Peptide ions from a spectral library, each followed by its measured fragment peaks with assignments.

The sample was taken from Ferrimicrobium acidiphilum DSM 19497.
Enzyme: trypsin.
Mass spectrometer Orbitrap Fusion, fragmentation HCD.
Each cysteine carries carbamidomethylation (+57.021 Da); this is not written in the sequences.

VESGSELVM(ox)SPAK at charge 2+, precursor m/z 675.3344
122.08 7
141.04 10
143.14 8
173.41 19
201.12 49 a_2+
229.12 33 b_2+
255.71 10
259.37 9
402.23 20 y_4+
417.69 11
549.27 27 y_5+
555.28 11
644.29 9
648.34 28 y_6+
761.43 27 y_7+
977.49 11 y_9+
1034.53 21 y_10+
1057.56 33 y_11-CH4SO+
1103.53 11 y_11-H2O+
1121.56 100 y_11+
How sure: near certain